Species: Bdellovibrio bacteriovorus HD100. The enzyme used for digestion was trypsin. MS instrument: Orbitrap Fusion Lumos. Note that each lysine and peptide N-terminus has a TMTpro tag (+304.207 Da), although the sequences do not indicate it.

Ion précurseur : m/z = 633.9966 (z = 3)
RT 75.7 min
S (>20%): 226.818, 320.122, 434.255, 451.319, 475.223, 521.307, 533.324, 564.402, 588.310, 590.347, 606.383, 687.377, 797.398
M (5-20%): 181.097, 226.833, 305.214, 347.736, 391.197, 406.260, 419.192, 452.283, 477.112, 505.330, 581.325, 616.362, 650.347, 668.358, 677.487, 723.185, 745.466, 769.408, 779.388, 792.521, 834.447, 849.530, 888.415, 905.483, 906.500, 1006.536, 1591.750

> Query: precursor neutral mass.
(m/z − 1.00728) × 3 = 1898.968 Da.

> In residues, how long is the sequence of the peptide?
Residues: 14.

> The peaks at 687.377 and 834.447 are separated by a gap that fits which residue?
The two peaks differ by 147.070; this matches phenylalanine (F), residue mass 147.068.

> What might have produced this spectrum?
#1 FESEPTAFVLGNER: confident

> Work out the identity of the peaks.
305.214 = cleaved tag | 452.283 = b1 | 475.223 = y4 | 581.325 = b2 | 588.310 = y5 | 650.347 = b3-H2O | 668.358 = b3 | 687.377 = y6 | 769.408 = a4 | 779.388 = b4-H2O | 797.398 = b4 | 834.447 = y7 | 905.483 = y8 | 1006.536 = y9

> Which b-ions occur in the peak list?
b1, b2, b3 and b4.

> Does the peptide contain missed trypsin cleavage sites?
None.